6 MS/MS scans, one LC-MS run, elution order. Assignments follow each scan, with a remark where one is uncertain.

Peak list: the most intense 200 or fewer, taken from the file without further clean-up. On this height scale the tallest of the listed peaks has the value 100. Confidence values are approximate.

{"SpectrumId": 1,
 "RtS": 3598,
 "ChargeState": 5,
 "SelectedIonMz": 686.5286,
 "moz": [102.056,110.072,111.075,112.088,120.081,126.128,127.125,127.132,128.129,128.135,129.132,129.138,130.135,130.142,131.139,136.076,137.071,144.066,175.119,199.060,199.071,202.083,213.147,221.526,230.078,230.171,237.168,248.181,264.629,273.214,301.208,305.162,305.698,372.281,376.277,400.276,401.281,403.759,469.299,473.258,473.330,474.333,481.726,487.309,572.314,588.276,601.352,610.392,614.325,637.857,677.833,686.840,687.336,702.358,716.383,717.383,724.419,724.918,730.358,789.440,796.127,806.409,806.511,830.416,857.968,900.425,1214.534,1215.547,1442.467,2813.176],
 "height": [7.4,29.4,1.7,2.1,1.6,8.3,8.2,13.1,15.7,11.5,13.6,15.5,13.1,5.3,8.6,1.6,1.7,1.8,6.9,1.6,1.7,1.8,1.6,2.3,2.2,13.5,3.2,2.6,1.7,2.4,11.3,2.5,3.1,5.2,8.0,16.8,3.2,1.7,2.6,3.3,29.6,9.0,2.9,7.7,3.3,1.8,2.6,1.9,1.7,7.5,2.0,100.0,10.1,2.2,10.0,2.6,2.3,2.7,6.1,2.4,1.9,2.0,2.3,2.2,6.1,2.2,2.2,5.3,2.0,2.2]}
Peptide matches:
* [TMT6plex]-AVSNDNEDTNGDGVHEITSRDS[Phospho]PVHPK[TMT6plex] (prob. 55%)
* [TMT6plex]-AVSNDNEDTNGDGVHEITS[Phospho]RDSPVHPK[TMT6plex] (prob. 20%)
* [TMT6plex]-AVSNDNEDTNGDGVHEIT[Phospho]SRDSPVHPK[TMT6plex] (prob. 15%)
Taxon: Mus musculus
Fragment annotation (top candidate):
ion	m/z
y1	376.277
y2	473.330
y2++	237.168
y3	610.392
y3++	305.698
y5	806.511
y5++	403.759
b1	301.208
b2	400.276
b3	487.309
b4	601.352
b5	716.383
b6	830.416
y11-H3PO4++	724.419
b3-H2O	469.299
a1	273.214
a2	372.281
int. SN	202.083
int. ND	230.078
imm E	102.056
imm H	110.072
imm R-NH3	112.088
tag ion	230.171
tag reporter	126.128
tag reporter	127.125
tag reporter	127.132
tag reporter	128.129
tag reporter	128.135
tag reporter	129.132
tag reporter	129.138
tag reporter	130.135
tag reporter	130.142
tag reporter	131.139
imm H M+1	111.075
b2 M+1	401.281
y2 M+1	474.333
b5 M+1	717.383
y11-H3PO4++ M+1	724.918

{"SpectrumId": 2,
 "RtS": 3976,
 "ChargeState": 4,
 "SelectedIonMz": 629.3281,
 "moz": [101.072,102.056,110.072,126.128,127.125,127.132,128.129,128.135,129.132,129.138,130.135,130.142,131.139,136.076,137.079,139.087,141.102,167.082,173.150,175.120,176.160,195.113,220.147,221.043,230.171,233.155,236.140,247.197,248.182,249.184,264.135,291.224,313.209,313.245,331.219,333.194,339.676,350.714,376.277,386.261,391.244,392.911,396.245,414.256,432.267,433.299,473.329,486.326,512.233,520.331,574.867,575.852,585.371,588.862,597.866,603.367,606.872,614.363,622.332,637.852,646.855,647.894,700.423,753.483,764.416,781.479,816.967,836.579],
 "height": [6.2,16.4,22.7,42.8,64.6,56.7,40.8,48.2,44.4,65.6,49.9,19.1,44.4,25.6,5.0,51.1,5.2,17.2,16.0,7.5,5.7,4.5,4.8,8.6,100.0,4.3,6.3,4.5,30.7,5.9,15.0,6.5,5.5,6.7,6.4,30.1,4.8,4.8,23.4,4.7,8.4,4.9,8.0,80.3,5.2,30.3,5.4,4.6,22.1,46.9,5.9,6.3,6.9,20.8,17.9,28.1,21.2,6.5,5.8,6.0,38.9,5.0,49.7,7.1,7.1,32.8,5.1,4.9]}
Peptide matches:
* [TMT6plex]-TT[Phospho]PPTQK[TMT6plex]PPS[Phospho]PPM[Oxidation]SGK[TMT6plex] (prob. 75%)
* [TMT6plex]-TTPPT[Phospho]QK[TMT6plex]PPS[Phospho]PPM[Oxidation]SGK[TMT6plex] (prob. 10%)
* another sequence or form (prob. 15%)
Taxon: Mus musculus
Fragment annotation (top candidate):
ion	m/z
y1	376.277
y2	433.299
y3	520.331
y5	764.416
b1	331.219
b2	512.233
b7++	646.855
y4-CH4SO	603.367
y5-CH4SO	700.423
b2-H3PO4	414.256
b7-H3PO4++	597.866
b7-H2O++	637.852
int. PPTQK[TMT6plex]	781.479
imm Q	101.072
tag ion	230.171
tag reporter	126.128
tag reporter	127.125
tag reporter	127.132
tag reporter	128.129
tag reporter	128.135
tag reporter	129.132
tag reporter	129.138
tag reporter	130.135
tag reporter	130.142
tag reporter	131.139

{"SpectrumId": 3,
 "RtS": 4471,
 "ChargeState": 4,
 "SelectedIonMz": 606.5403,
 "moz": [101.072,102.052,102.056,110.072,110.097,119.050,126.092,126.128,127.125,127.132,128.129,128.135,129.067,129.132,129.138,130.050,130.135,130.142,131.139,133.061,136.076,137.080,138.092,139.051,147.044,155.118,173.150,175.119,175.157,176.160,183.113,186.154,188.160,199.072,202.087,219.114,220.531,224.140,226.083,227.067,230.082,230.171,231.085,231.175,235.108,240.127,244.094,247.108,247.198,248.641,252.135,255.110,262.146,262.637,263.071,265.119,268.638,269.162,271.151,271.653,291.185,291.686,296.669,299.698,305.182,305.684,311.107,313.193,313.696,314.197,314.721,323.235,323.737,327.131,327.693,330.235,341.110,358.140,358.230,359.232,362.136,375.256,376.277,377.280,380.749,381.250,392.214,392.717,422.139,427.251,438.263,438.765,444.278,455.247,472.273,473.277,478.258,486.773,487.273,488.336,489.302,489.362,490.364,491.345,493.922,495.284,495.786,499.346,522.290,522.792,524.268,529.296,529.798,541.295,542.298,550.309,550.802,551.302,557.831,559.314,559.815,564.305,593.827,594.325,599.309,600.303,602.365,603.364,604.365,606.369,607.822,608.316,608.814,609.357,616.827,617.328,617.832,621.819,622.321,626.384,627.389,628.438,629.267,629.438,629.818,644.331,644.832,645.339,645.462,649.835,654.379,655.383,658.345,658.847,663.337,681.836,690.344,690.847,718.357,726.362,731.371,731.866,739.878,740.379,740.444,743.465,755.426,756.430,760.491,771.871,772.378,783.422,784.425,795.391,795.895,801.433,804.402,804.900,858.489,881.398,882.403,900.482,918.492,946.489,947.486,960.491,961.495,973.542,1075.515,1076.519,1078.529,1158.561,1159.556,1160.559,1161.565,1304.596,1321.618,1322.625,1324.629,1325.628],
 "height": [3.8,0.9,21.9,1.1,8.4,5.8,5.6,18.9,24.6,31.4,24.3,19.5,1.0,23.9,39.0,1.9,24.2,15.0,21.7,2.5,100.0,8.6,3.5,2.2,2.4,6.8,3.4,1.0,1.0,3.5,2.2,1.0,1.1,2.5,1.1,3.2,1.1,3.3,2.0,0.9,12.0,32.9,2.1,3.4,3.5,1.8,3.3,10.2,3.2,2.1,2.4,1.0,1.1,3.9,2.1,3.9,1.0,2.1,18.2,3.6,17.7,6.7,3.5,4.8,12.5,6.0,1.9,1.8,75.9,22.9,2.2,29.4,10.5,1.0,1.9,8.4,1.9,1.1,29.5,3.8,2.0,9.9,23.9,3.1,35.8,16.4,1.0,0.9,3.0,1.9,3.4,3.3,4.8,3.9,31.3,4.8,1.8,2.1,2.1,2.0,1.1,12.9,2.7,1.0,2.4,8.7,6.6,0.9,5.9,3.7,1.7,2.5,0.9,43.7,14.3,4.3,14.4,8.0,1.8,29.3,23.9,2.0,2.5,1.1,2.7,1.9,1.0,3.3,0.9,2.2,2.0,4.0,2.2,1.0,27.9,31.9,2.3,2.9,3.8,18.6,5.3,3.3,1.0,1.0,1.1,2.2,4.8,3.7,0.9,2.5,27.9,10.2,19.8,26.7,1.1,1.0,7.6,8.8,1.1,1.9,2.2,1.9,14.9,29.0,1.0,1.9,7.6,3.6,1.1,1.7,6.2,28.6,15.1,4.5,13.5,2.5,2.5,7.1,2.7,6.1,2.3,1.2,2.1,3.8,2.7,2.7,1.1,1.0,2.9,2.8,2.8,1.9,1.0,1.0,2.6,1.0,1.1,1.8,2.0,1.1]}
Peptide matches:
* [TMT6plex]-QNS[Phospho]LEYM[Oxidation]DQNDDRLK[TMT6plex] (prob. 99%)
Taxon: Mus musculus
Fragment annotation:
ion	m/z
y1	376.277
y2	489.362
y3	645.462
y3++	323.235
y4	760.491
y4++	380.749
y5++	438.263
y6++	495.284
y7++	559.314
y8++	616.827
y9++	690.344
y10++	771.871
b1	358.230
b2	472.273
b5	881.398
y3-NH3	628.438
y3-NH3++	314.721
y4-NH3	743.465
y5-NH3	858.489
y6-NH3++	486.773
y7-H2O++	550.309
y7-NH3++	550.802
y8-NH3++	608.316
y9-CH4SO++	658.345
y9-NH3++	681.836
y10-CH4SO++	739.878
b2-NH3	455.247
b3-H3PO4	541.295
b4-H3PO4	654.379
b5-H3PO4	783.422
b6-H3PO4	946.489
a1	330.235
a2	444.278
int. DQ	244.094
int. M[Oxidation]D	263.071
int. YM[Oxidation]	311.107
int. DQN	358.140
imm Q	101.072
imm E	102.056
imm Y	136.076
tag ion	230.171
tag reporter	126.128
tag reporter	127.125
tag reporter	127.132
tag reporter	128.129
tag reporter	128.135
tag reporter	129.132
tag reporter	129.138
tag reporter	130.135
tag reporter	130.142
tag reporter	131.139
imm Y M+1	137.080
tag ion M+1	231.175
y3++ M+1	323.737
b1 M+1	359.232
y1 M+1	377.280
y4++ M+1	381.250
y5++ M+1	438.765
b2 M+1	473.277
y6-NH3++ M+1	487.273
y2 M+1	490.364
y6++ M+1	495.786
b3-H3PO4 M+1	542.298
y7-NH3++ M+1	551.302
y7++ M+1	559.815
y8-NH3++ M+1	608.814
y8++ M+1	617.328
y8++ M+2	617.832
y3-NH3 M+1	629.438
b4-H3PO4 M+1	655.383
y9-CH4SO++ M+1	658.847
y9++ M+1	690.847
b5-H3PO4 M+1	784.425
b5 M+1	882.403
b6-H3PO4 M+1	947.486

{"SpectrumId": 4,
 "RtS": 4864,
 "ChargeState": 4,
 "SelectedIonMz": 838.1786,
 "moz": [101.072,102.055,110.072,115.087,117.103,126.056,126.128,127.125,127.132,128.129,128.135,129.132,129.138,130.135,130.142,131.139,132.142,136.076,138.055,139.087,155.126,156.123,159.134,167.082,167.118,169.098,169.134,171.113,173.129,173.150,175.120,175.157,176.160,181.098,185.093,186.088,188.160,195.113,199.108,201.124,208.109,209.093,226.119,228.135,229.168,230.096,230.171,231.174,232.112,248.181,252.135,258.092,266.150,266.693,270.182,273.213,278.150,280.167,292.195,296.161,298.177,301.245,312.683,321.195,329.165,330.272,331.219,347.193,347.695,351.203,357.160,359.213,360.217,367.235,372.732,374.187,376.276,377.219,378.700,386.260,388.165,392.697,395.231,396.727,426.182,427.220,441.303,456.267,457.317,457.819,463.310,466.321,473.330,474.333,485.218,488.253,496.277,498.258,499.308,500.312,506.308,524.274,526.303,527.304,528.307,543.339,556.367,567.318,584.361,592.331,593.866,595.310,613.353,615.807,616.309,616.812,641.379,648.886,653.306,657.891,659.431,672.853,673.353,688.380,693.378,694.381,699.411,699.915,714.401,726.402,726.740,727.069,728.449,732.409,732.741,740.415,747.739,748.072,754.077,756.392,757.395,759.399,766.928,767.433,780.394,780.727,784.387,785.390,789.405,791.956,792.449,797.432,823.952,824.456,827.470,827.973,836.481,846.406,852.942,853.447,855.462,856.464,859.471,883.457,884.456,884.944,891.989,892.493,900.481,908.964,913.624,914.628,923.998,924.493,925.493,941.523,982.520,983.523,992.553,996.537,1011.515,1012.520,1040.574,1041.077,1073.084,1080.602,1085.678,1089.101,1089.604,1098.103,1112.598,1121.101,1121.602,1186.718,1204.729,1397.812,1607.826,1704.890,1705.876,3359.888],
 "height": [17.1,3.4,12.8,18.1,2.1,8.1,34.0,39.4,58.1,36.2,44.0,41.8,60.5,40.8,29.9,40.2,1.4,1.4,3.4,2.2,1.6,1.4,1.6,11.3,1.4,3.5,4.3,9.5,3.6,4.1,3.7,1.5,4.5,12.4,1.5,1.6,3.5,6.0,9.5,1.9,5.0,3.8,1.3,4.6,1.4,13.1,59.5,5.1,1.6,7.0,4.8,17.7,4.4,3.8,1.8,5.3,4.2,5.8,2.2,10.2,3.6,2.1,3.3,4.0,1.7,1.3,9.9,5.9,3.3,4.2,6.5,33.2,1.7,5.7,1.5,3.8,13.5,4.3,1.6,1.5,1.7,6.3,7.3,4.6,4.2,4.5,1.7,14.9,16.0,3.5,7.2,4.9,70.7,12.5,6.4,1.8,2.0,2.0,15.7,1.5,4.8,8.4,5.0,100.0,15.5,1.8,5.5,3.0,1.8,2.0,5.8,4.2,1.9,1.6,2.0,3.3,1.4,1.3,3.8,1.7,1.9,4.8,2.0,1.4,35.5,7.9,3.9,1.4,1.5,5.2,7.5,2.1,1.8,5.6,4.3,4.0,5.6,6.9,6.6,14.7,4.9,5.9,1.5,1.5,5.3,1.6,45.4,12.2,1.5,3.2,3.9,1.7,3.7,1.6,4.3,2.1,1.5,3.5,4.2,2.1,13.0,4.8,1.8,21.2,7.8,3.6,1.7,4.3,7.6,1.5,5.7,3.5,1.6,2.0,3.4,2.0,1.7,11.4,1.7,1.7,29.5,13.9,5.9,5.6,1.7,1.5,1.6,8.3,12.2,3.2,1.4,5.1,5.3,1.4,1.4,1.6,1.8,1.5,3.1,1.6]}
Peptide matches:
* [TMT6plex]-EPAPC[Carbamidomethyl]VQPPTVEANAM[Oxidation]QTGDK[TMT6plex]T[Phospho]PK[TMT6plex] (prob. 99%)
Taxon: Mus musculus
Fragment annotation:
ion	m/z
y1	376.276
y2	473.330
y4++	506.308
y6++	592.331
y9++	780.394
b1	359.213
b2	456.267
b3	527.304
b5	784.387
b6	883.457
b7	1011.515
y3-H3PO4	556.367
y4-H3PO4	913.624
y4-H3PO4++	457.317
y6-H3PO4	1085.678
y6-H3PO4++	543.339
y7-H3PO4	1186.718
y7-H3PO4++	593.866
y8-H3PO4++	657.891
y10-H3PO4++	766.928
y11-H3PO4++	823.952
y12-H3PO4++	859.471
y13-H3PO4++	923.998
y17-H3PO4++	1121.101
a1	331.219
a3	499.308
a5	756.392
a6	855.462
a7	983.523
int. PP-CO	167.118
int. PA	169.098
int. PT-CO	171.113
int. TV-CO	173.129
int. PT-H2O	181.098
int. AN	186.088
int. PP	195.113
int. PT	199.108
int. TV	201.124
int. QP	226.119
int. VQ	228.135
int. PC[Carbamidomethyl]-CO	230.096
int. PC[Carbamidomethyl]	258.092
int. PAP	266.150
int. PPT-H2O	278.150
int. PTV-H2O	280.167
int. PPT	296.161
int. PTV	298.177
int. PC[Carbamidomethyl]V	357.160
int. C[Carbamidomethyl]VQ	388.165
int. PPTV	395.231
int. PAPC[Carbamidomethyl]	426.182
int. PTVE	427.220
int. PC[Carbamidomethyl]VQ	485.218
int. PTVEA	498.258
int. PPTVE	524.274
int. PPTVEA	595.310
int. PAPC[Carbamidomethyl]VQ	653.306
imm Q	101.072
imm E	102.055
tag ion	230.171
tag reporter	126.128
tag reporter	127.125
tag reporter	127.132
tag reporter	128.129
tag reporter	128.135
tag reporter	129.132
tag reporter	129.138
tag reporter	130.135
tag reporter	130.142
tag reporter	131.139
tag reporter M+1	132.142
tag ion M+1	231.174
b1 M+1	360.217
y4-H3PO4++ M+1	457.819
y2 M+1	474.333
a3 M+1	500.312
b3 M+1	528.307
a5 M+1	757.395
y10-H3PO4++ M+1	767.433
b5 M+1	785.390
y11-H3PO4++ M+1	824.456
a6 M+1	856.464
b6 M+1	884.456
y4-H3PO4 M+1	914.628
y13-H3PO4++ M+1	924.493
b7 M+1	1012.520
y17-H3PO4++ M+1	1121.602

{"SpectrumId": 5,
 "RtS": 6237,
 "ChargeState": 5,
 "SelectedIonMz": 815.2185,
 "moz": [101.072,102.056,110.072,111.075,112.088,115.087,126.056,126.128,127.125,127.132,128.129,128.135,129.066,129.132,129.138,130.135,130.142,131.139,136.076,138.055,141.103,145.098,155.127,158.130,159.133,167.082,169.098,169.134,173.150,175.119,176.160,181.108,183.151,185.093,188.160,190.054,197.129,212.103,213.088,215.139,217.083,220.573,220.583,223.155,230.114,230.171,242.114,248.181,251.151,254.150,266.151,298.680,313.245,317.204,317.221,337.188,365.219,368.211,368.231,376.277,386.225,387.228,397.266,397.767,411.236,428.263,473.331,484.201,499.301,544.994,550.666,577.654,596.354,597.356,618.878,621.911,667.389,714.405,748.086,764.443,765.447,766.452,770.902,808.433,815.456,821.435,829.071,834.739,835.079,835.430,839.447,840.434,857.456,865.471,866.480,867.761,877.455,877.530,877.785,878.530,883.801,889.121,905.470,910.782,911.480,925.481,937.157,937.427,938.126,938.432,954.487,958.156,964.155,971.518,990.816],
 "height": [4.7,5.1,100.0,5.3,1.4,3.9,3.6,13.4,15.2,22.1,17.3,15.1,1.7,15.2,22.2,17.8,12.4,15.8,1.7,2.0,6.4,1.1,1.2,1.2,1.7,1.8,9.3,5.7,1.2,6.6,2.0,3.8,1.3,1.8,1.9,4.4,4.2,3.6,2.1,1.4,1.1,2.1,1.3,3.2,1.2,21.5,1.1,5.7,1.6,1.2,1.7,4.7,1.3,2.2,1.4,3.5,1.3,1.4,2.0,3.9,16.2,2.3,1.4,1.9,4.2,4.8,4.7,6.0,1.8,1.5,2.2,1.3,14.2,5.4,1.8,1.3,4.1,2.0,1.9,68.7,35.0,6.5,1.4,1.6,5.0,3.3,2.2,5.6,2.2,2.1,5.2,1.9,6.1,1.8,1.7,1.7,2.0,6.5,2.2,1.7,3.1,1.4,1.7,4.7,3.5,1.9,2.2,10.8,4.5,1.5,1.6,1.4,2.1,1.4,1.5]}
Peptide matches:
* [TMT6plex]-SS[Phospho]PQLDPLRK[TMT6plex]S[Phospho]PTM[Oxidation]EQAVQTASAHLPAPAPVGR (prob. 65%)
* [TMT6plex]-SS[Phospho]PQLDPLRK[TMT6plex]SPTM[Oxidation]EQAVQTAS[Phospho]AHLPAPAPVGR (prob. 10%)
* [TMT6plex]-SS[Phospho]PQLDPLRK[TMT6plex]SPTM[Oxidation]EQAVQT[Phospho]ASAHLPAPAPVGR (prob. 5%)
* another sequence or form (prob. 20%)
Taxon: Mus musculus
Fragment annotation (top candidate):
ion	m/z
y1	175.119
y4	428.263
y5	499.301
y6	596.354
y6++	298.680
y7	667.389
y8	764.443
y9	877.530
b1	317.204
b2	484.201
b6	937.427
y4-NH3	411.236
b2-H3PO4	386.225
b6-H3PO4	839.447
b11-H3PO4++	865.471
b12-NH3++	954.487
int. PA-CO	141.103
int. PA	169.098
int. PV-CO	169.134
int. DP-CO	185.093
int. PV	197.129
int. QT-H2O	212.103
int. DP	213.088
int. HL-CO	223.155
int. QT	230.114
int. HL	251.151
int. PVG	254.150
int. PAP	266.151
int. PAPA	337.188
int. PAPV	365.219
imm Q	101.072
imm E	102.056
imm H	110.072
imm R-NH3	112.088
tag ion	230.171
tag reporter	126.128
tag reporter	127.125
tag reporter	127.132
tag reporter	128.129
tag reporter	128.135
tag reporter	129.132
tag reporter	129.138
tag reporter	130.135
tag reporter	130.142
tag reporter	131.139
imm H M+1	111.075
b2-H3PO4 M+1	387.228
y6 M+1	597.356
y8 M+1	765.447
y8 M+2	766.452
y9 M+1	878.530
b6 M+1	938.432

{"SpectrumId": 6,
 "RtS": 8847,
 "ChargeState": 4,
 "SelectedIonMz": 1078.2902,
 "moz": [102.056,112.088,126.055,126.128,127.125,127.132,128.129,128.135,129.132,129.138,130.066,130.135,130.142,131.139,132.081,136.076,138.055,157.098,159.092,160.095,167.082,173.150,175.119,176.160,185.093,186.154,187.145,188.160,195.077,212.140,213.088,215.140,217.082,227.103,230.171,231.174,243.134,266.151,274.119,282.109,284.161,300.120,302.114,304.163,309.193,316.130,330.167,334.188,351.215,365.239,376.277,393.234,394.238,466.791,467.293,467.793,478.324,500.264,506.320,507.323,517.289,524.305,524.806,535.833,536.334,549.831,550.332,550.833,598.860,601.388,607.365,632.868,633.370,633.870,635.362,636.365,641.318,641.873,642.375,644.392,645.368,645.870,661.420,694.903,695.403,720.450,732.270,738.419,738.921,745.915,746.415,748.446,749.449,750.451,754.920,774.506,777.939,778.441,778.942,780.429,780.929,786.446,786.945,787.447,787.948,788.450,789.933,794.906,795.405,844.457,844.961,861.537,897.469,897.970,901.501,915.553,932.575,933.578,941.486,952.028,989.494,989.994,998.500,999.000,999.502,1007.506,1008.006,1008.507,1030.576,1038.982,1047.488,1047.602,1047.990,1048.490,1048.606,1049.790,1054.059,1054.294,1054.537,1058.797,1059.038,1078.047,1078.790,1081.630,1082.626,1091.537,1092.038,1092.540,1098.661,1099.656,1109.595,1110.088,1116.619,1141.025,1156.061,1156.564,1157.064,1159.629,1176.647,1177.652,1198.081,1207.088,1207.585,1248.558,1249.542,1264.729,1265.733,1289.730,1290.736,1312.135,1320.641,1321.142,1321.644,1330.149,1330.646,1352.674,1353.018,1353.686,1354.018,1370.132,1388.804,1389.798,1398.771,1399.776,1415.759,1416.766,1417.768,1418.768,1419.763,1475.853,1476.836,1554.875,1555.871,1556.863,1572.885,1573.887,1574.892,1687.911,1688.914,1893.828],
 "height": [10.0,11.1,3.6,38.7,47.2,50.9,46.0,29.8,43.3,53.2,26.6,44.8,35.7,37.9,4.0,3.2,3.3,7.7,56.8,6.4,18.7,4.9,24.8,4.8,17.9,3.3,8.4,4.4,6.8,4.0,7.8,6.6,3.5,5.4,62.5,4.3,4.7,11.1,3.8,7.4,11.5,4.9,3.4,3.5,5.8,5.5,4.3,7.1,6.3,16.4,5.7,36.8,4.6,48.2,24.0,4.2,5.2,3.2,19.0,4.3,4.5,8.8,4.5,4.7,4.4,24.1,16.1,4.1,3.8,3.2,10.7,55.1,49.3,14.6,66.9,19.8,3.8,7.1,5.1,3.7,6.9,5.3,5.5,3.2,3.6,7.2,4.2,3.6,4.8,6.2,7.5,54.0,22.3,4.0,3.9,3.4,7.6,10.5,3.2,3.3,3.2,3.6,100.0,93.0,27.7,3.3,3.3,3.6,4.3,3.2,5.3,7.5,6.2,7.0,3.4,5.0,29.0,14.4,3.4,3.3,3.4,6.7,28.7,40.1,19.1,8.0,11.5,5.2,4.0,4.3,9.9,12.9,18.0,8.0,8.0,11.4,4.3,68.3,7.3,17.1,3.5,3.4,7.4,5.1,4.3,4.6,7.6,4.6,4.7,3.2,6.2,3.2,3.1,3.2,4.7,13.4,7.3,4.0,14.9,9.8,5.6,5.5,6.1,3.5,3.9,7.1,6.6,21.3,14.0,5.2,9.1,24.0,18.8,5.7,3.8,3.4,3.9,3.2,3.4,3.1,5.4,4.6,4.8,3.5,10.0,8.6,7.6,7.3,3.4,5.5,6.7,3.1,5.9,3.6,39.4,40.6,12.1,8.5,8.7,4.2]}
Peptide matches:
* [TMT6plex]-YLELPPRPS[Phospho]PESSESDWETLDPSVLEDASLK[TMT6plex]ER (prob. 98%)
Taxon: Mus musculus
Fragment annotation:
ion	m/z
y1	175.119
y2	304.163
y3	661.420
y4	774.506
y5	861.537
y6	932.575
y6++	466.791
y7	1047.602
y7++	524.305
y8	1176.647
y9	1289.730
y9++	645.368
y10	1388.804
y10++	694.903
y11++	738.419
y12	1572.885
y12++	786.945
y13	1687.911
y13++	844.457
b1	393.234
b2	506.320
b3	635.362
b4	748.446
b7	1098.661
b7++	549.831
b11++	794.906
b16++	1047.488
y3-NH3	644.392
y6-NH3	915.553
y7-NH3	1030.576
y8-NH3	1159.629
y12-H2O	1554.875
y12-H2O++	777.939
y22-H2O++	1352.674
b7-NH3	1081.630
b9-H3PO4	1264.729
b9-H3PO4++	632.868
b11-H3PO4++	745.915
b14-H3PO4++	897.469
b16-H3PO4++	998.500
b16-NH3++	1038.982
b17-H3PO4++	1091.537
b18-H3PO4++	1156.061
b21-H3PO4++	1320.641
a1	365.239
a2	478.324
a3	607.365
a4	720.450
int. PS-CO	157.098
int. PS-H2O	167.082
int. PS	185.093
int. TL-CO	187.145
int. DP	213.088
int. TL	215.140
int. ES	217.082
int. PE	227.103
int. LE	243.134
int. PSV-H2O	266.151
int. DW-CO	274.119
int. DPS-H2O	282.109
int. PSV	284.161
int. DPS	300.120
int. DW	302.114
int. WE	316.130
int. TLD	330.167
int. PPR	351.215
int. PSVLED	641.318
imm E	102.056
imm R-NH3	112.088
imm Y	136.076
imm W	159.092
tag ion	230.171
tag reporter	126.128
tag reporter	127.125
tag reporter	127.132
tag reporter	128.129
tag reporter	128.135
tag reporter	129.132
tag reporter	129.138
tag reporter	130.135
tag reporter	130.142
tag reporter	131.139
imm W M+1	160.095
tag ion M+1	231.174
b1 M+1	394.238
y6++ M+1	467.293
y6++ M+2	467.793
b2 M+1	507.323
y7++ M+1	524.806
b7++ M+1	550.332
b7++ M+2	550.833
b9-H3PO4++ M+1	633.370
b9-H3PO4++ M+2	633.870
b3 M+1	636.365
y9++ M+1	645.870
y10++ M+1	695.403
y11++ M+1	738.921
b11-H3PO4++ M+1	746.415
b4 M+1	749.449
b4 M+2	750.451
y12-H2O++ M+1	778.441
y12-H2O++ M+2	778.942
y12++ M+1	787.447
y12++ M+2	787.948
y12++ M+3	788.450
b11++ M+1	795.405
y13++ M+1	844.961
b14-H3PO4++ M+1	897.970
y6 M+1	933.578
b16-H3PO4++ M+1	999.000
b16-H3PO4++ M+2	999.502
b16++ M+1	1047.990
b16++ M+2	1048.490
y7 M+1	1048.606
b7-NH3 M+1	1082.626
b17-H3PO4++ M+1	1092.038
b17-H3PO4++ M+2	1092.540
b7 M+1	1099.656
y8 M+1	1177.652
b9-H3PO4 M+1	1265.733
y9 M+1	1290.736
b21-H3PO4++ M+1	1321.142
b21-H3PO4++ M+2	1321.644
y10 M+1	1389.798
y12-H2O M+1	1555.871
y12-H2O M+2	1556.863
y12 M+1	1573.887
y12 M+2	1574.892
y13 M+1	1688.914

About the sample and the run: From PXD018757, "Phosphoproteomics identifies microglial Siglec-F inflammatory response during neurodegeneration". The biological material was derived from Mus musculus. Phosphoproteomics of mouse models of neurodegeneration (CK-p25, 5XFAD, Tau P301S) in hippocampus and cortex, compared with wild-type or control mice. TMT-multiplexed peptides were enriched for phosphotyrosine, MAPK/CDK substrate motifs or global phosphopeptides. Proteolytic enzyme: trypsin. Frag. method: HCD.